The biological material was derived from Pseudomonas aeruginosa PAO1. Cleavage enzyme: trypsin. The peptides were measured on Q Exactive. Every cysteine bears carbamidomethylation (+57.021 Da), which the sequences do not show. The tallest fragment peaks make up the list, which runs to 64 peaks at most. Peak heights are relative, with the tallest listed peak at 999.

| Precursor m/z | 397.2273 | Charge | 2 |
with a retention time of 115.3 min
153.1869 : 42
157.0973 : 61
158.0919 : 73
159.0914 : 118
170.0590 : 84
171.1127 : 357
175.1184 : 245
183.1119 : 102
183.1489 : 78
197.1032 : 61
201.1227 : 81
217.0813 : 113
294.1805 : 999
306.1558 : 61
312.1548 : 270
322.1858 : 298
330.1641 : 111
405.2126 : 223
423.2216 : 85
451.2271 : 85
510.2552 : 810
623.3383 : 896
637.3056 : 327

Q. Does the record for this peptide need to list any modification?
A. No, none to report.

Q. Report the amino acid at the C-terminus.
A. The residue is lysine (K).

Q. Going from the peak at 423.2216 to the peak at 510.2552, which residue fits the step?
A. For a gap of 87.0336, the match is serine (S), with residue mass 87.0320.

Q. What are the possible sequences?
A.
1) GLLSEFK (prob. 0.90)
2) GILSEFK (prob. 0.10)
Mass alone cannot separate the I and L versions.

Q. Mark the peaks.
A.
* 294.1805 = y2
* 623.3383 = y5
* 510.2552 = y4
* 171.1127 = b2
* 312.1548 = internal LSE-H2O
* 405.2126 = y3-H2O
* 217.0813 = internal SE
* 330.1641 = internal LSE
* 183.1119 = internal LS-H2O
* 423.2216 = y3
* 201.1227 = internal LS